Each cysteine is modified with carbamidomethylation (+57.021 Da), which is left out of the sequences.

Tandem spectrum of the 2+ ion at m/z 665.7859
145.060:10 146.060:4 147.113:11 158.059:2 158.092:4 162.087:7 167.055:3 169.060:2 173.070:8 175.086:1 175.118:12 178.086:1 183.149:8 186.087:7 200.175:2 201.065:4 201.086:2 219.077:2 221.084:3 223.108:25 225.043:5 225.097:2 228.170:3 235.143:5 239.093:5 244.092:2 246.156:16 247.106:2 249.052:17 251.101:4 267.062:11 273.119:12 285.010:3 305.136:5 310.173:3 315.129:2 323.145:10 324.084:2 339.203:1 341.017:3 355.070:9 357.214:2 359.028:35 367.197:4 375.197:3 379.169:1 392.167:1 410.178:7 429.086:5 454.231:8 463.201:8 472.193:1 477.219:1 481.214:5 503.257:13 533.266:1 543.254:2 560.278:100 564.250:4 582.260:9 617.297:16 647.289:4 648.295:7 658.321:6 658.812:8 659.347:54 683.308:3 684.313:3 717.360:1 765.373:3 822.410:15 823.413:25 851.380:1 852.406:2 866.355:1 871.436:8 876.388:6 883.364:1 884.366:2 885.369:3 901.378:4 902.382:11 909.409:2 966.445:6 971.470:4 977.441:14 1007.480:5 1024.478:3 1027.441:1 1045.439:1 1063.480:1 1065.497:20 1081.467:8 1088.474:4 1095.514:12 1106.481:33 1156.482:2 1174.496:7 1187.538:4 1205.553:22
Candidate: SYDGGSFGGQNNK
Estimated probability: 98%
Mods: none | Elemental formula: C55H79N17O22 | Calculated mass: 1329.5586 Da | Error: -1.0 ppm | Matched intensity: 22% | Bonds covered: 6 of 12 | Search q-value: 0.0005 | Measured neutral mass: 1329.557 Da | Stretches of unproven order: S1-Y2, D3-F7
Peak labels: 147.113 y1 +K, 375.197 y3 +NN, 503.257 y4 +Q, 560.278 y5 +G, 617.297 y6 +G, 251.101 b2 +SY, 543.254 y5-NH3, 223.108 a2

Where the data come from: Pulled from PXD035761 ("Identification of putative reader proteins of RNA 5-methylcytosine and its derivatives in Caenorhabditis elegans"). The material is from Caenorhabditis elegans. Sample details: material: whole worm lysate, RNA bait pulldown; time: gravid adult; medium: NGM plates with E. coli HB101. The peptides come from proteins digested with trypsin. The data come from Q Exactive. Fragment m/z values are singly charged equivalents where a charge could be assigned, and as recorded otherwise.